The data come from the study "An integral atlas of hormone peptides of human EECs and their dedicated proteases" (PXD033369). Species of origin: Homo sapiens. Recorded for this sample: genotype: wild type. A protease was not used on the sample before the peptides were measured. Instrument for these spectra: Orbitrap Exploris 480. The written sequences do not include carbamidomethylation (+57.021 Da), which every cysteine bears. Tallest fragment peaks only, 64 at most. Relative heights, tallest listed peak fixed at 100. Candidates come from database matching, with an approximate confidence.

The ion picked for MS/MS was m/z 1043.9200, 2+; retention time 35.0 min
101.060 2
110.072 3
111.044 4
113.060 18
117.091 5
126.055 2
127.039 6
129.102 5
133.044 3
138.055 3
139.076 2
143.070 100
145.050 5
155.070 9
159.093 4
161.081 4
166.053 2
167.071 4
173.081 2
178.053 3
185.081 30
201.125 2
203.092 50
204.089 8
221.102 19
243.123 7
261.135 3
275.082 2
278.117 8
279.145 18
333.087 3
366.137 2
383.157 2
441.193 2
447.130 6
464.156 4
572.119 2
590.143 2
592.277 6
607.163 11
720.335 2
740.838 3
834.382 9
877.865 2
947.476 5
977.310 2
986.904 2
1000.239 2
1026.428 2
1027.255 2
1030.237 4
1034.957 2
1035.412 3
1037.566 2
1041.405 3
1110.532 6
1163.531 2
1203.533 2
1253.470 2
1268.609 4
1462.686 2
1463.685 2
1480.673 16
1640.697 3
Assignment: DGCNCPDGTYLNQKGECV [0.99]
Mods: only the fixed ones | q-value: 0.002 | Measured neutral mass: 2085.825 Da
Peak assignments:
101.060 2 none
110.072 3 none
111.044 4 none
113.060 18 none
117.091 5 none
126.055 2 none
127.039 6 none
129.102 5 none
133.044 3 immonium C(cam)
138.055 3 none
139.076 2 none
143.070 100 none
145.050 5 none
155.070 9 none
159.093 4 none
161.081 4 none
166.053 2 none
167.071 4 none
173.081 2 none
178.053 3 none
185.081 30 none
201.125 2 none
203.092 50 none
204.089 8 none
221.102 19 none
243.123 7 none
261.135 3 none
275.082 2 none
278.117 8 y2+
279.145 18 none
333.087 3 b3+
366.137 2 none
383.157 2 none
441.193 2 none
447.130 6 b4+
464.156 4 none
572.119 2 none
590.143 2 b5-NH3+
592.277 6 y5+
607.163 11 b5+
720.335 2 y6+
740.838 3 y13++
834.382 9 y7+
877.865 2 y15++
947.476 5 y8+
977.310 2 b9+
986.904 2 none
1000.239 2 none
1026.428 2 none
1027.255 2 none
1030.237 4 none
1034.957 2 none
1035.412 3 precursor-NH3++
1037.566 2 none
1041.405 3 none
1110.532 6 y9+
1163.531 2 none
1203.533 2 none
1253.470 2 b11+
1268.609 4 y11+
1462.686 2 y13-H2O+
1463.685 2 y13-H2O+ iso1
1480.673 16 y13+
1640.697 3 y14+